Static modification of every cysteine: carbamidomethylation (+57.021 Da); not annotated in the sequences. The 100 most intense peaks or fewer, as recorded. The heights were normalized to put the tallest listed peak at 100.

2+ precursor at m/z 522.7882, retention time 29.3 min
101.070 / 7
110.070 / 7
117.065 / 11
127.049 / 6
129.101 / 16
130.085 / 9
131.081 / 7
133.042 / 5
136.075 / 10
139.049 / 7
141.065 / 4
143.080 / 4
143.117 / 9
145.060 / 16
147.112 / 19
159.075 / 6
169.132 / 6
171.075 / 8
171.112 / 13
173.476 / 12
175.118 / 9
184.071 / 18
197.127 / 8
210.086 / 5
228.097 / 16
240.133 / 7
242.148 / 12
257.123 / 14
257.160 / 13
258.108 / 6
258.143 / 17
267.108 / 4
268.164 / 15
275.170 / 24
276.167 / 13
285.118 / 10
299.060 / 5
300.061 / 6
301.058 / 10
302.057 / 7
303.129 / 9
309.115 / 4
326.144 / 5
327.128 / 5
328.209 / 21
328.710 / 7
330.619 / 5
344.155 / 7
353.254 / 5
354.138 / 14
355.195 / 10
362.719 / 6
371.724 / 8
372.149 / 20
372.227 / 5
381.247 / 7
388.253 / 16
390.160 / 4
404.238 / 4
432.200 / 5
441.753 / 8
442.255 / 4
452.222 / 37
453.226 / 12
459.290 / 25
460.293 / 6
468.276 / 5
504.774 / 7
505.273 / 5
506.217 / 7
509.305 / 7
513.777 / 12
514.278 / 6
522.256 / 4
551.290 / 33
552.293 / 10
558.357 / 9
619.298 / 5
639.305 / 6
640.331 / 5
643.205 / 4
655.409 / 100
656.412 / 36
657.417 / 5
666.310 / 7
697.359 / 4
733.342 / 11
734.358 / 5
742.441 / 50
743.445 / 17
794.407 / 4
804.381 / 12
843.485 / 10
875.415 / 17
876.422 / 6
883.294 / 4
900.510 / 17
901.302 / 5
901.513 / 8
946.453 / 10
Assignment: GSGTSPVAIQK
Assignment confidence: very strong, 99%
Other candidates: n/a
Modified residues: none | Cleavages seen: 9 of 10 | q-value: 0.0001
Peak identities: 147.112 (y1), 275.170 (y2), 388.253 (y3), 459.290 (y4), 558.357 (y5), 655.409 (y6), 328.209 (y6^2), 742.441 (y7), 371.724 (y7^2), 843.485 (y8), 900.510 (y9), 145.060 (b2), 303.129 (b4), 390.160 (b5), 129.101 (y1-H2O), 130.085 (y1-NH3), 257.160 (y2-H2O), 258.143 (y2-NH3), 362.719 (y7-H2O^2), 441.753 (y9-H2O^2), 127.049 (b2-H2O), 184.071 (b3-H2O), 285.118 (b4-H2O), 372.149 (b5-H2O), 639.305 (b8-H2O), 117.065 (a2), 513.777 (p-H2O^2), 131.081 (int. GT-CO), 141.065 (int. GT-H2O), 143.117 (int. VA-CO), 159.075 (int. GT), 169.132 (int. PV-CO), 171.112 (int. VA), 197.127 (int. PV), 242.148 (int. IQ), 268.164 (int. PVA), 355.195 (int. SPVA), 381.247 (int. PVAI), 509.305 (int. PVAIQ), 101.070 (immonium Q), 328.710 (y6^2 iso1), 372.227 (y7^2 iso1), 442.255 (y9-H2O^2 iso1), 460.293 (y4 iso1), 514.278 (p-H2O^2 iso1), 656.412 (y6 iso1), 657.417 (y6 iso2), 743.445 (y7 iso1), 901.513 (y9 iso1)

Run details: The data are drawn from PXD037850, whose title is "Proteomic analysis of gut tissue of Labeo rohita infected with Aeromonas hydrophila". The sample was sourced from Labeo rohita. Sample details: material: intestine tissue; treatment: vehicle (PBS injection); time: 48 hours post infection. The proteins had been digested by trypsin. The measurements used Orbitrap Fusion as the mass spectrometer and HCD for fragmentation.